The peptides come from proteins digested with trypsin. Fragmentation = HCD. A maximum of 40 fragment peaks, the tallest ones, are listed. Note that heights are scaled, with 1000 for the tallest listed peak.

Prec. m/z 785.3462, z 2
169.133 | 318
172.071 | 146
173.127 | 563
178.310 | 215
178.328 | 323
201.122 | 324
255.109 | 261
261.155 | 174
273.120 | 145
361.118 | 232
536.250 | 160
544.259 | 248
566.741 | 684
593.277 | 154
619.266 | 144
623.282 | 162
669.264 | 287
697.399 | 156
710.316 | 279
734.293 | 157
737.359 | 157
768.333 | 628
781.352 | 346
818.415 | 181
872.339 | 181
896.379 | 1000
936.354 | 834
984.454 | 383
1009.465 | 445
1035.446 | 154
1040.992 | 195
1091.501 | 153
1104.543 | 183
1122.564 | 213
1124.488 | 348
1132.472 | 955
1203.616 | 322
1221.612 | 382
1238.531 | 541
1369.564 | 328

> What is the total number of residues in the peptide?
Length: 14 residues.

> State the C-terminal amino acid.
R (arginine).

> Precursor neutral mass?
Result 1568.678 Da; calc: (m/z − 1.00728) × 2.

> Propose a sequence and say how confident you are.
{"SIMNDIDASSTMER": "99%"}

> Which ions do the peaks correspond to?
[(896.379, "y8"), (173.127, "a2"), (1238.531, "y11"), (1009.465, "y9"), (1124.488, "y10"), (781.352, "y7"), (1369.564, "y12"), (201.122, "b2"), (710.316, "y6"), (361.118, "int(MND)"), (623.282, "y5"), (536.250, "y4")]

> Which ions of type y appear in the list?
y4, y5, y6, y7, y8, y9, y10, y11 and y12.

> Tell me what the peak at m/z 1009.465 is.
You are looking at y9 at m/z 1009.465, which corresponds to the last 9 residues (IDASSTMER), charge 1+.